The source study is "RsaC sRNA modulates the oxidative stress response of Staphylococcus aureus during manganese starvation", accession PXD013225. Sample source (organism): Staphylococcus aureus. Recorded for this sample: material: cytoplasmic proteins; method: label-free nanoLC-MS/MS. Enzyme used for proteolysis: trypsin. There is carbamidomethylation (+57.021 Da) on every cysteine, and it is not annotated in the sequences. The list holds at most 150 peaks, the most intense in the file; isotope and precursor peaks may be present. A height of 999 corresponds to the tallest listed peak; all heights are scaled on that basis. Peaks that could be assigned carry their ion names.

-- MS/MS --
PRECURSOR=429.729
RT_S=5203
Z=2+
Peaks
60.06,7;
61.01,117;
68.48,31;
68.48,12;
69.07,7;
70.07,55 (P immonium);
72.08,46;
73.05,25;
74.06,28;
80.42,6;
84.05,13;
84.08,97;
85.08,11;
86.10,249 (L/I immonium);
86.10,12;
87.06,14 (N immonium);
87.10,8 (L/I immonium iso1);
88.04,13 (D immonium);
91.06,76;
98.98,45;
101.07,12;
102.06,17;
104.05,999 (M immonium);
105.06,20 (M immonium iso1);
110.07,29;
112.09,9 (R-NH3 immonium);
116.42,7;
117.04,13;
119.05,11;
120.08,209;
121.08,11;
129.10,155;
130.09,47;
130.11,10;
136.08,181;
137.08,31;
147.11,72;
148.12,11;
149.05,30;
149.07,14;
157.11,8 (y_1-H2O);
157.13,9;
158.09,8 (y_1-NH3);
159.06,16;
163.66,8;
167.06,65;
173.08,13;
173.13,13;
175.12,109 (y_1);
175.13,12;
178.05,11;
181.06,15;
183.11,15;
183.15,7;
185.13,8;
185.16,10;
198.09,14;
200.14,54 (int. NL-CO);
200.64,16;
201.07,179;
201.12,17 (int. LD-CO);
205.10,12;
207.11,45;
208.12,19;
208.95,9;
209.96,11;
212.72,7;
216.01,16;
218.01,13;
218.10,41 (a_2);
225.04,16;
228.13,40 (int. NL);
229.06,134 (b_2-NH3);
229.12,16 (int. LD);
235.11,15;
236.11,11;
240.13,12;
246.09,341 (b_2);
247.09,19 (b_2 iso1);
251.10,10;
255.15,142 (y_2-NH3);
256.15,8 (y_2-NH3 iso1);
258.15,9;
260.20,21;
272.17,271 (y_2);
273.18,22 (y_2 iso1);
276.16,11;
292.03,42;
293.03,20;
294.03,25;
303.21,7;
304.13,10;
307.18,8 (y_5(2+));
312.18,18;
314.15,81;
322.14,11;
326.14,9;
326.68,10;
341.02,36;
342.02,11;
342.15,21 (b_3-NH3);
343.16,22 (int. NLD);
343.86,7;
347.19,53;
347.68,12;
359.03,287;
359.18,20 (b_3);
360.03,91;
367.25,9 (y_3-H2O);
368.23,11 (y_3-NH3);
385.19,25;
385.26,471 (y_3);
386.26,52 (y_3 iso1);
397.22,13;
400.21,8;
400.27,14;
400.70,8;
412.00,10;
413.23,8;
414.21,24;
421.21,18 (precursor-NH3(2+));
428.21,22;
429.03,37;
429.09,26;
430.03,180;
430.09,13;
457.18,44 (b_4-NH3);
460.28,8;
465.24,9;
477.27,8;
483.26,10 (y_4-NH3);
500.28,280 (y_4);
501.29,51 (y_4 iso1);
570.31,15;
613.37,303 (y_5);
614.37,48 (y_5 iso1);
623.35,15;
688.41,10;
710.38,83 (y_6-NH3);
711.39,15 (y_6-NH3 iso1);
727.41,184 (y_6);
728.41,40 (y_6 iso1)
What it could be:
  MNLDIPR (99%)
Molecular formula: C36H63N11O11S; Matched intensity: 57%; Protein match: Alcohol dehydrogenase (adh, Q99W07); Species: Staphylococcus aureus; Order not shown by the fragments: none